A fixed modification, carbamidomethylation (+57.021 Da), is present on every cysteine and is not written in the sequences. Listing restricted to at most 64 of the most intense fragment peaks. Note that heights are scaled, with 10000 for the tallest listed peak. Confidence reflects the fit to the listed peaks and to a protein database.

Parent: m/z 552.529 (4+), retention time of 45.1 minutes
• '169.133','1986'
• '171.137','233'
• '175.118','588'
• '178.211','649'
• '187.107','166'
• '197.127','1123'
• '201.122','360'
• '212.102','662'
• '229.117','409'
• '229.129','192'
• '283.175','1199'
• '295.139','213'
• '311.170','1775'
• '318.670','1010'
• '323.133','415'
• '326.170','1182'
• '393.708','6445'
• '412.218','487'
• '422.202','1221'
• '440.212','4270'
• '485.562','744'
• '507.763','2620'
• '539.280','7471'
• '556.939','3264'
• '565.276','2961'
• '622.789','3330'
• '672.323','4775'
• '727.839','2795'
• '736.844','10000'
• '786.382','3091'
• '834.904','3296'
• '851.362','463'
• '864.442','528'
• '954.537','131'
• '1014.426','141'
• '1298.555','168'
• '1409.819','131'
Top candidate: PGGVEVPVEVDDIDHFGNRR
P(correct): 90%
Modified residues: none | Chemical formula: C95H147N29O32 | Theoretical neutral mass: 2206.0767 Da | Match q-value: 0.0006 | From protein: DNA-directed RNA polymerase subunit beta (rpoB, P60281) | Residues whose order the peaks leave open: P1-G3, I13-D14, H15-R19
Explained peaks:
m/z 169.13: int VP-28
m/z 175.12: y(1)
m/z 197.13: int VP
m/z 201.12: int VE-28
m/z 212.10: b(3)
m/z 229.12: int VE
m/z 283.18: a(4)
m/z 311.17: b(4)
m/z 326.17: int EVP
m/z 393.71: y(6)^2+
m/z 412.22: a(5)
m/z 422.20: b(5)-18
m/z 440.21: b(5)
m/z 507.76: y(8)^2+
m/z 539.28: b(6)
m/z 556.94: y(14)^3+
m/z 565.28: y(9)^2+
m/z 622.79: y(10)^2+
m/z 672.32: y(11)^2+
m/z 727.84: y(12)-18^2+
m/z 736.84: y(12)^2+
m/z 786.38: y(13)^2+
m/z 834.90: y(14)^2+
m/z 864.44: b(9)

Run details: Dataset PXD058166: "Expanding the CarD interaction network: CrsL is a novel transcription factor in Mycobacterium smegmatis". Species of origin: Mycolicibacterium smegmatis. Proteins were subjected to digestion with trypsin. The fragmentation method was HCD, and the measurements were made on Orbitrap Fusion Lumos.